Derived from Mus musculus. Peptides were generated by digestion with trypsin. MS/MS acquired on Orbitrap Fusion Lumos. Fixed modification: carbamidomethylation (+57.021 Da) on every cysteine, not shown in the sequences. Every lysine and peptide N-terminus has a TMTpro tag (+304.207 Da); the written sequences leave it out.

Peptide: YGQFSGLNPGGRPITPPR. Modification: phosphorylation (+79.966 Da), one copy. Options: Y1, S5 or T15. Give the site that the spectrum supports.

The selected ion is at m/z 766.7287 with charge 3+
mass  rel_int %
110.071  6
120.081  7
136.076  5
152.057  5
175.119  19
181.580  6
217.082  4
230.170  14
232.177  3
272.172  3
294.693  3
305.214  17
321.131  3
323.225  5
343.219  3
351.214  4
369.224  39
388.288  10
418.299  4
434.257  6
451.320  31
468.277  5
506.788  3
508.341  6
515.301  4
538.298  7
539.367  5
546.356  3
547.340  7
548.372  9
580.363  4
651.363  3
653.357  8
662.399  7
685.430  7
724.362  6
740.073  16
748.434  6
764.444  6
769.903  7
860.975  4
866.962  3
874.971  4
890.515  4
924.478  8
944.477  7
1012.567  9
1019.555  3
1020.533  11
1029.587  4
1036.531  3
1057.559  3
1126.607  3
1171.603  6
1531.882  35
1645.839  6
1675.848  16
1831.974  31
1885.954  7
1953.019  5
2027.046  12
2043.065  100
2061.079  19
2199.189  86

The fragment evidence, b12++ at 769.903, b6 at 944.477 and b8 at 1171.603, agrees with T15 but not with S5. Compatible with b3 at 653.357, b12++ at 769.903 and b6 at 944.477: T15. Not compatible: Y1. The position is T15, as in YGQFSGLNPGGRPIT[Phospho]PPR.

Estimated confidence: high
Assigned peaks: 369.224 -> y3; 1831.974 -> b15-H3PO4; 175.119 -> y1; 305.214 -> cleaved tag; 653.357 -> b3; 944.477 -> b6; 769.903 -> b12++; 662.399 -> y6-H3PO4; 120.081 -> imm(F); 1171.603 -> b8; 468.277 -> b1; 136.076 -> imm(Y); 874.971 -> b14++; 1029.587 -> y10-H3PO4; 515.301 -> y10-H3PO4++; 351.214 -> y3-H2O; 272.172 -> y2; 866.962 -> y17-H3PO4++; 1057.559 -> b7